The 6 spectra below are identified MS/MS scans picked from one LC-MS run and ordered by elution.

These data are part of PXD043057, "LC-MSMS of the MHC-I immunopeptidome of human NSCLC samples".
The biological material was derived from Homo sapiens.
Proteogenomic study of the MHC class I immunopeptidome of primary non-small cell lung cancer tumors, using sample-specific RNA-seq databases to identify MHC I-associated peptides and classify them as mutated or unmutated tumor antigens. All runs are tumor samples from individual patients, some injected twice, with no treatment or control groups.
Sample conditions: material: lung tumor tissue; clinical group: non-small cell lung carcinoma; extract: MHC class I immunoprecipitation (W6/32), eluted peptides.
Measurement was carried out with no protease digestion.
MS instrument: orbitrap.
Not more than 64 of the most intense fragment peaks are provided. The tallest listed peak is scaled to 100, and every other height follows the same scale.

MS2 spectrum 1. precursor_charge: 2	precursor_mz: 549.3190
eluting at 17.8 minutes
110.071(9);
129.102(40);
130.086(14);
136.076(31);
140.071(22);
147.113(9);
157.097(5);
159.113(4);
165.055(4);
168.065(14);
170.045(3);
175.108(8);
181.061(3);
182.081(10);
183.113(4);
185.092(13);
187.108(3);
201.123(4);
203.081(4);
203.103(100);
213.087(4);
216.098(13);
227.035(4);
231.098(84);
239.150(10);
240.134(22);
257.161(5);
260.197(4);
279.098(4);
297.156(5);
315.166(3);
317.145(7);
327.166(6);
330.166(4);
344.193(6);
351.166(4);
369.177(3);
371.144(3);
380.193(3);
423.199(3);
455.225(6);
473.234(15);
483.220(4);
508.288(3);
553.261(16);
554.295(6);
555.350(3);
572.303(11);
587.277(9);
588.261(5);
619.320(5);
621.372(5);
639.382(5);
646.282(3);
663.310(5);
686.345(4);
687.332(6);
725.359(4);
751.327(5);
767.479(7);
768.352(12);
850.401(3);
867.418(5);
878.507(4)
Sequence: TTQKEHLLK
Chance of being right: 99%
Competing matches: none in contention
Elemental formula: C48H84N14O15 | Precursor mass error: -0.6 ppm | Cleavages seen: 6 of 8 | Species: Homo sapiens
Peak identities:
- immonium H, 110.071
- y1-H2O, 129.102
- y1-NH3, 130.086
- y1, 147.113
- a2, 175.108
- b2-H2O, 185.092
- b2, 203.103
- y2, 260.197
- EHL internal, 380.193
- KEHL internal, 508.288
- y5-H2O, 621.372
- y5, 639.382
- b6, 725.359
- y6, 767.479
- y7-NH3, 878.507

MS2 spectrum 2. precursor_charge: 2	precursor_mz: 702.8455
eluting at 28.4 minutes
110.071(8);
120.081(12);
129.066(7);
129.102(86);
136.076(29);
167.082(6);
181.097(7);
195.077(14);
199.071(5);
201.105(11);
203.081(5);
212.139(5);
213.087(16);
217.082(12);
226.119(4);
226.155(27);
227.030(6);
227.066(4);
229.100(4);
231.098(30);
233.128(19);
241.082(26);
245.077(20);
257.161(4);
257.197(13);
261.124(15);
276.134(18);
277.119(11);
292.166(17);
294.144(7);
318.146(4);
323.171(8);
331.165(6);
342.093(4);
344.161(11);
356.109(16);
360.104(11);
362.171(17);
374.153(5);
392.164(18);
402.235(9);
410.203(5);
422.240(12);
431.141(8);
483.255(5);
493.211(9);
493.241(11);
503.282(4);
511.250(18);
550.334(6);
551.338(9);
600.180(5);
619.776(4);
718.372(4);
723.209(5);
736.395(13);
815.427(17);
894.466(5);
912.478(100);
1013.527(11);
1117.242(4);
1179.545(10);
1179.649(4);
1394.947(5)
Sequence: MPYTPPQSTPKSA
Chance of being right: 99%
Competing matches: none in contention
Elemental formula: C62H97N15O20S | Precursor mass error: +0.7 ppm | Cleavages seen: 7 of 12 | Species: Homo sapiens
Peak identities:
- immonium Y, 136.076
- a2, 201.105
- b2, 229.100
- PPQ internal, 323.171
- PYT-H2O internal, 344.161
- PYT internal, 362.171
- b3-H2O, 374.153
- b3, 392.164
- y4, 402.235
- PPQS internal, 410.203
- b4, 493.211
- y5, 503.282
- PPQST internal, 511.250
- y7, 718.372
- y8, 815.427
- y9-H2O, 894.466
- y9, 912.478
- y10, 1013.527

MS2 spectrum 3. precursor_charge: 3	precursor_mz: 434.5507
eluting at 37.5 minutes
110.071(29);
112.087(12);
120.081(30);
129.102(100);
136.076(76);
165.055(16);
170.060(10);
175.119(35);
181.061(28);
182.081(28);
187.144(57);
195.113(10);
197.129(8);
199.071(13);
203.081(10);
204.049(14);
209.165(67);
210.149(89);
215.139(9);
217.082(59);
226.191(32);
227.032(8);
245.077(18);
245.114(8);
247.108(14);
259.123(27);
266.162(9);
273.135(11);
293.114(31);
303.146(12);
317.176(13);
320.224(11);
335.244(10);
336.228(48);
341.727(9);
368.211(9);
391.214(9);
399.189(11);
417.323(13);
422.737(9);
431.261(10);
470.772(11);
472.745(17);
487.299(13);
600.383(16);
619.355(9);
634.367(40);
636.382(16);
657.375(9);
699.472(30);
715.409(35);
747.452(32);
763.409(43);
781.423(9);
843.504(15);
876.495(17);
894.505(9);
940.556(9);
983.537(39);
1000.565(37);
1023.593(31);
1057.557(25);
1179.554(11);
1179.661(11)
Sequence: DELYRVSKEY
Chance of being right: 90%
Competing matches: none in contention
Elemental formula: C58H88N14O20 | Precursor mass error: +0.3 ppm | Cleavages seen: 4 of 9 | Species: Homo sapiens
Peak identities:
- immonium R-NH3, 112.087
- immonium Y, 136.076
- y1, 182.081
- a2, 217.082
- b2, 245.077
- y2-H2O, 293.114
- y6++, 391.214
- y7++, 472.745
- y6-H2O, 763.409
- y6, 781.423
- y8, 1057.557
Apparently also in the isolation window: TIM[Oxidation]PKDIQLAR, 3+, precursor 434.58. Ions: y1 175.119, b2 215.139, y4 487.299, y5 600.383, y6 715.409, y7 843.504, y8 940.556

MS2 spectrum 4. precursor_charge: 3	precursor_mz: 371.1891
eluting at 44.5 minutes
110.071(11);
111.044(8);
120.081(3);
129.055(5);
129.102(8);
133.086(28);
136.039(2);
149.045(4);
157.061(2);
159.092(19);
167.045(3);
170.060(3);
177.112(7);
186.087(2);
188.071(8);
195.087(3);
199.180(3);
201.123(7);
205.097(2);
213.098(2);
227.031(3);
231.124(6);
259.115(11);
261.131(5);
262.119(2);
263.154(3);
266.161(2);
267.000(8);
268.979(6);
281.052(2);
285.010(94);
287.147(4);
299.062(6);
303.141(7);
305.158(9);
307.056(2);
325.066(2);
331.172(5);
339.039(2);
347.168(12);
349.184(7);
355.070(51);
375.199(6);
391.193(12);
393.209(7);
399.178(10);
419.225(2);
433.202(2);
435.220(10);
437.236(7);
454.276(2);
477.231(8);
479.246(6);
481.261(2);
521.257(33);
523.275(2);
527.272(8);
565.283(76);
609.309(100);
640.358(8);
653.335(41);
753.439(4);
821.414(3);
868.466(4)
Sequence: NEDLIKHGW
Chance of being right: 90%
Competing matches: none in contention
Elemental formula: C50H74N14O15 | Precursor mass error: -0.3 ppm | Cleavages seen: 7 of 8 | Species: Homo sapiens
Peak identities:
- immonium H, 110.071
- immonium W, 159.092
- y1, 205.097
- y2, 262.119
- y3, 399.178
- y4, 527.272
- y5, 640.358
- y6, 753.439
- y7, 868.466

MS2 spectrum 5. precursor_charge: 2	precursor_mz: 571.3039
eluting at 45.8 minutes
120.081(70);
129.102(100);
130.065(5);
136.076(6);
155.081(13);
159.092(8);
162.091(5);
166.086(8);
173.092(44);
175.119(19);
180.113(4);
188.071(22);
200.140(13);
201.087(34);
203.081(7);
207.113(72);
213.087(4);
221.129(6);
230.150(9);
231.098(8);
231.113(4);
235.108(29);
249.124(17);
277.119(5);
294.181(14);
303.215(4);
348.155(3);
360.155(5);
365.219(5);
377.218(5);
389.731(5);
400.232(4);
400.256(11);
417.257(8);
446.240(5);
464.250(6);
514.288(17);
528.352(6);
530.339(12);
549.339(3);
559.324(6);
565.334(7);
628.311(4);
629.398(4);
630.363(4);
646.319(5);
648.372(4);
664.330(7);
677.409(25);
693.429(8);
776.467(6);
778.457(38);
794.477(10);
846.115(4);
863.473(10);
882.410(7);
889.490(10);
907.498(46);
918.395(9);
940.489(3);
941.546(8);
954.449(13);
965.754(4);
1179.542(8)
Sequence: SFETFINKR
Chance of being right: 99%
Competing matches: none in contention
Elemental formula: C52H80N14O15 | Precursor mass error: +0.4 ppm | Cleavages seen: 7 of 8 | Species: Homo sapiens
Peak identities:
- immonium F, 120.081
- y1, 175.119
- a2, 207.113
- b2, 235.108
- y2, 303.215
- y6++, 389.731
- y3-NH3, 400.232
- y3, 417.257
- y4, 530.339
- y5, 677.409
- y6, 778.457
- y7-H2O, 889.490
- y7, 907.498
Apparently also in the isolation window: AEFTKSIAKF, 2+, precursor 571.32. Ions: y1 166.086, b2 201.087, y2 294.181, b3 348.155, y3 365.219, y5 565.334, b6 664.330, y6 693.429, y7 794.477, y8 941.546

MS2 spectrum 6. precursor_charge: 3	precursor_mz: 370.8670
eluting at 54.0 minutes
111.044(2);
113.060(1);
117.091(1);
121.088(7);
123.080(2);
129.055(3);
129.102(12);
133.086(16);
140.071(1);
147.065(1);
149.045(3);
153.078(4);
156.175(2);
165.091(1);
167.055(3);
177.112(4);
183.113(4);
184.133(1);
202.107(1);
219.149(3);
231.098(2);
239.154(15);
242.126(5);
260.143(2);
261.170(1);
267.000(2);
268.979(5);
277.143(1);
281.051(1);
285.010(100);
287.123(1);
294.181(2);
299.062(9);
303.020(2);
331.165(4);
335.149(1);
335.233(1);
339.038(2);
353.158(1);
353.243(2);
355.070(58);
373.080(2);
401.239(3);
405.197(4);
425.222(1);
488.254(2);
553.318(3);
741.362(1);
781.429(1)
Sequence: TEVDIKMKF
Chance of being right: 90%
Competing matches: none in contention
Elemental formula: C50H83N11O15S | Precursor mass error: +0.1 ppm | Cleavages seen: 5 of 8 | Species: Homo sapiens
Peak identities:
- b2, 231.098
- y2, 294.181
- y3, 425.222
- y4, 553.318
- y6, 781.429